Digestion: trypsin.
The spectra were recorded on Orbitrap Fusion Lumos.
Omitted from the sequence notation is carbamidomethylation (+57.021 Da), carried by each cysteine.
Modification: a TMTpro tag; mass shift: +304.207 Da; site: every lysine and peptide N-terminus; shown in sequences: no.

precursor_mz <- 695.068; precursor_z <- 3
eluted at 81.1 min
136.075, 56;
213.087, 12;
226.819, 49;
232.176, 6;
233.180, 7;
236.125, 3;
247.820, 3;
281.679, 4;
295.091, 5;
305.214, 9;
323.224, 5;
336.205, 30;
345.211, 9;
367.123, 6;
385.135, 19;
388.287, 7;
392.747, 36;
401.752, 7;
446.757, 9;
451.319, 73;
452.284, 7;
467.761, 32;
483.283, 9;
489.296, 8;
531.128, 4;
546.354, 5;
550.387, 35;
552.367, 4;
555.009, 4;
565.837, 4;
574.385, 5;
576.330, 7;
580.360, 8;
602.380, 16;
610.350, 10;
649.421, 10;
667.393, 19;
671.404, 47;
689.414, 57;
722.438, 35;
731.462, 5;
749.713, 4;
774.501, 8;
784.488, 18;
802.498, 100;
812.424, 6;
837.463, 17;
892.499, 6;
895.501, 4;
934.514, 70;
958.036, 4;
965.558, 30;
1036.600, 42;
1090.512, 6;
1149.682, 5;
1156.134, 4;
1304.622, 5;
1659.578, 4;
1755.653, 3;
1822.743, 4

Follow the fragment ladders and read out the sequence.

With a charge of 3+, the precursor at m/z 695.068 amounts to 2082.182 Da as a neutral molecule.

y ions, from the C-terminus, starting at water plus a proton (19.018):
y1 451.319: +432.301 = K(+304.21)
y2 550.387: +99.068 = V
y4 722.438: +172.051 = tentatively D + G, order unknown
y5 837.463: +115.025 = D
y6 934.514: +97.051 = P
The whole peptide (MH+) lies 1148.68 above the last y ion, matching a stretch that the mass alone does not identify

b ladder, starting at 1.007 for a proton, read from the N-terminus:
b2 489.296: +488.289 = tentatively P + S, after taking off the terminal +304.21, order unknown
b3 602.380: +113.084 = L/I
b4 689.414: +87.034 = S
b5 802.498: +113.084 = L/I
b6 965.558: +163.060 = Y
b7 1036.600: +71.042 = A
b8 1149.682: +113.082 = L/I

Sequence with mass gaps: (488.289 Da)LSLYALPD(172.051 Da)VK. I and L are not distinguished.

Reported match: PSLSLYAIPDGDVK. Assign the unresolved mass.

[TMTpro]-PS weighs 488.292, for the gap of 488.289.
GD weighs 172.048, for the gap of 172.051.
The peptide's calculated mass is 2082.186 Da.

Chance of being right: 99%
Fragment assignments:
* 136.075 = imm(Y)
* 213.087 = internal-PD
* 305.214 = whole tag
* 385.135 = internal-PDGD
* 451.319 = y1
* 467.761 = y6²⁺
* 489.296 = b2
* 550.387 = y2
* 574.385 = a3
* 602.380 = b3
* 671.404 = b4-H2O
* 689.414 = b4
* 722.438 = y4
* 774.501 = a5
* 784.488 = b5-H2O
* 802.498 = b5
* 837.463 = y5
* 934.514 = y6
* 965.558 = b6
* 1036.600 = b7
* 1149.682 = b8